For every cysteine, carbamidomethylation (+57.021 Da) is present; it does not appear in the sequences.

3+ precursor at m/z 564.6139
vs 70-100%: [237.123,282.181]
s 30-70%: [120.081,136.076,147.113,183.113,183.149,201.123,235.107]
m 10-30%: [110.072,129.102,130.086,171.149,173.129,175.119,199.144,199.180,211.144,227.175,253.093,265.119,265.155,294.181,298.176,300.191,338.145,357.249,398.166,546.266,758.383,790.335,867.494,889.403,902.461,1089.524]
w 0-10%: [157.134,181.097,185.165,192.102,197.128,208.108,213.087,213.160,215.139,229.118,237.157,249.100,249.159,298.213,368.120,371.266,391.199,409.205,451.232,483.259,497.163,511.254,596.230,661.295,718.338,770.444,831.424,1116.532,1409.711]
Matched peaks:
internal SIV-H2O 282.181
a2 237.123
Y immonium 136.076
F immonium 120.081
y1 147.113
internal SIV 300.191
y1-H2O 129.102
y9 1089.524
H immonium 110.072
y2 294.181
y7 889.403
y1-NH3 130.086
y4 546.266
b2 265.119
y6 790.335
internal PLS 298.176
y3 409.205
y12-H2O 1409.711
y5 661.295
y3-H2O 391.199
internal EDHD 497.163
internal DHD 368.120
Plausible peptides:
1) TYQPLSIVEDHDFK - 0.99
Modifications: none
Precursor mass error: -0.2 ppm
Share of listed intensity explained: 51%
Backbone bonds with an ion: 9 of 13
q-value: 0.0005
Observed mass: 1690.820 Da
Order taken from the database: T1-Y2, Q3-L5, S6-I7

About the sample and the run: The study's record names Spodoptera frugiperda and Trichoplusia ni. Sample details: strain: Sf21; material: cells; extract: tryptic peptides, high pH reversed-phase prefractionated; method: MaxQuant Andromeda peak list, HCD FTMS. Proteins were subjected to digestion with trypsin. Processing: isotope clusters collapsed and converted to charge 1; other peaks left as measured.